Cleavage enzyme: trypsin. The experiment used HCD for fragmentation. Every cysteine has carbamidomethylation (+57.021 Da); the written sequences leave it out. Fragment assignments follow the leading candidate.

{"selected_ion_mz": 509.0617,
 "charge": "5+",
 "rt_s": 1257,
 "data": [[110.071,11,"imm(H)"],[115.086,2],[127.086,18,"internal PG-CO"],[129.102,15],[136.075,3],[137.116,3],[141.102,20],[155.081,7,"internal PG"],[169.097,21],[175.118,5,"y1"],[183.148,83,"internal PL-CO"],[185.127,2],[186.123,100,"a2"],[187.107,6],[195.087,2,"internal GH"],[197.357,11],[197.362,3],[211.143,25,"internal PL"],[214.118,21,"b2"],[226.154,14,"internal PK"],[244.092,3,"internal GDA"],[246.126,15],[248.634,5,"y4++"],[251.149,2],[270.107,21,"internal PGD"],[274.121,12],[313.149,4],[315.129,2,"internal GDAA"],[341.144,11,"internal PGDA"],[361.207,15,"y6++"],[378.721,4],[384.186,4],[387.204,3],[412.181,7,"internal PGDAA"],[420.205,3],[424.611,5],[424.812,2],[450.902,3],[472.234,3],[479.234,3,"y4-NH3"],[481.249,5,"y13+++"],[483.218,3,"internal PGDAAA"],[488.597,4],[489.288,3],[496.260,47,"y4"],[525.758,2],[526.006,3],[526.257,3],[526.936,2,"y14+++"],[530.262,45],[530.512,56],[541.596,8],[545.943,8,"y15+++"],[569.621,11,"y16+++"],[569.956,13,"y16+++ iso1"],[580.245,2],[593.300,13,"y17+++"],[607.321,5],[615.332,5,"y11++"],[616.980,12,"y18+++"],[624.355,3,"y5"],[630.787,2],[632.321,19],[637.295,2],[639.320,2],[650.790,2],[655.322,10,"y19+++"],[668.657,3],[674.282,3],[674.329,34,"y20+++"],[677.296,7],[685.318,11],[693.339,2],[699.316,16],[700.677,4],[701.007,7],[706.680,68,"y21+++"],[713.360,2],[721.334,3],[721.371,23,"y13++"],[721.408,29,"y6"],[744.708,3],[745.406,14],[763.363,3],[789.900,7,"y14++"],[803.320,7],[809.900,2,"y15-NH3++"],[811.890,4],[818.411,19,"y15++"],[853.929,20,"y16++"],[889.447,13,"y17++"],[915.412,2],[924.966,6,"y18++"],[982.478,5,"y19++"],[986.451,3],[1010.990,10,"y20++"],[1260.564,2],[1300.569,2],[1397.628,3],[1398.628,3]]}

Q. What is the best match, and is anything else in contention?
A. NVPLPGDAAAGHPDRASGHPKPHSR
Certainty: 99%

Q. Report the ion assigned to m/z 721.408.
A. The ion at m/z 721.408 is y6, corresponding to the last 6 residues (PKPHSR), charge 1+.

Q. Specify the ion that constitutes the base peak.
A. m/z 186.123 corresponds to a2, i.e. the first 2 residues (NV), charge 1+, minus CO.

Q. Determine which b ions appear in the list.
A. b2.